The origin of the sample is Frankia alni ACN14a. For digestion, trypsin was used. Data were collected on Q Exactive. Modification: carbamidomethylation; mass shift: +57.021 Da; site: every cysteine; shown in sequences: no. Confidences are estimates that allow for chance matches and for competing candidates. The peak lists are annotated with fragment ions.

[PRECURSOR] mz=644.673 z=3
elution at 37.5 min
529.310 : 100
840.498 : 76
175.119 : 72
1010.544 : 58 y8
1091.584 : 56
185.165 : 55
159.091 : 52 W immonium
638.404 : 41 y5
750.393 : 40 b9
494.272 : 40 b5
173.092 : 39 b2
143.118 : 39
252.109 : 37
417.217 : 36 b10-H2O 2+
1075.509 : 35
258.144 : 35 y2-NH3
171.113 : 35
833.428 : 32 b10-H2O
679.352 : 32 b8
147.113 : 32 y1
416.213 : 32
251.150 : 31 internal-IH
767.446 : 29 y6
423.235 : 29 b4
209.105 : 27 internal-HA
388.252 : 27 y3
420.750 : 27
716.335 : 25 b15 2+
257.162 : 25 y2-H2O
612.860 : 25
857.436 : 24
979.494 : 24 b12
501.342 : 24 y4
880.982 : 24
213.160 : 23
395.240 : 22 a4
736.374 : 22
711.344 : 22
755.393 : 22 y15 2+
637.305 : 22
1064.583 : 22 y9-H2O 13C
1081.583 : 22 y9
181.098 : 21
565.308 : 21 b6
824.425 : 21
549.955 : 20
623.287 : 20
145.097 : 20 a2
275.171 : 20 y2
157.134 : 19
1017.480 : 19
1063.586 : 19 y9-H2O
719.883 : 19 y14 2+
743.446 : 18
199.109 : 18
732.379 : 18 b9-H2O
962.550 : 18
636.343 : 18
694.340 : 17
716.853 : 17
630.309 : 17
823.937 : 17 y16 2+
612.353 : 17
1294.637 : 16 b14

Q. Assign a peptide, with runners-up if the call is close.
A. TAIHAAGGATAGWEHLIQK
Reliability: near certain
Competing matches: none

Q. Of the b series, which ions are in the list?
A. b2, b4, b5, b6, b8, b9, b12, b14 and b15.

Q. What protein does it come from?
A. Uncharacterized protein (FRAAL2226, Q0RNL1), residues 73 to 91.

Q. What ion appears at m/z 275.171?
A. m/z 275.171 is y2: the last 2 residues (QK), charge 1+.

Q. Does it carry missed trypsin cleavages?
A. None were missed.